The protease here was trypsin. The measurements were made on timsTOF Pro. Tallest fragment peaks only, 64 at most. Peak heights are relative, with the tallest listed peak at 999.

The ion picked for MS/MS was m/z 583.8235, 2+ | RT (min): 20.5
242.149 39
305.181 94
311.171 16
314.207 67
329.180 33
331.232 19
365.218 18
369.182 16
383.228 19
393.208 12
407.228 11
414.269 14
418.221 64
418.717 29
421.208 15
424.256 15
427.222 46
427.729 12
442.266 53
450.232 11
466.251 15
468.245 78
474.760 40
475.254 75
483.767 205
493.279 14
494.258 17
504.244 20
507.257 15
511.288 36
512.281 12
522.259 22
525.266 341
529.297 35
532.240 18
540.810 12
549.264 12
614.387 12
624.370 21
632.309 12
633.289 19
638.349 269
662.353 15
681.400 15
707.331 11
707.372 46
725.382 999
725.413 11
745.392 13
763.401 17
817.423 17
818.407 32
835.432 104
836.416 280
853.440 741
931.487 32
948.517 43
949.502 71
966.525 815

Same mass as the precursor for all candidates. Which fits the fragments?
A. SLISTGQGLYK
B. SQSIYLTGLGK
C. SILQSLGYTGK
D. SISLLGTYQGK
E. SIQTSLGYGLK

C, peptide SILQSLGYTGK. In terms of matched b and y ions, the counts are 5 for A, 0 for B, 12 for C, 2 for D and 3 for E.

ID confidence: high, 99%
Peak labels: 242.149 -> internal LQ | 305.181 -> y3 | 311.171 -> internal LQS-18 | 314.207 -> b3 | 329.180 -> internal LQS | 414.269 -> a4 | 418.221 -> y8-18(2+) | 421.208 -> internal SLGY | 424.256 -> b4-18 | 427.222 -> y8(2+) | 442.266 -> b4 | 450.232 -> y4-18 | 468.245 -> y4 | 474.760 -> y9-18(2+) | 475.254 -> y9-17(2+) | 483.767 -> y9(2+) | 507.257 -> y5-18 | 511.288 -> b5-18 | 525.266 -> y5 | 529.297 -> b5 | 624.370 -> b6-18 | 638.349 -> y6 | 707.372 -> y7-18 | 725.382 -> y7 | 835.432 -> y8-18 | 836.416 -> y8-17 | 853.440 -> y8 | 948.517 -> y9-18 | 949.502 -> y9-17 | 966.525 -> y9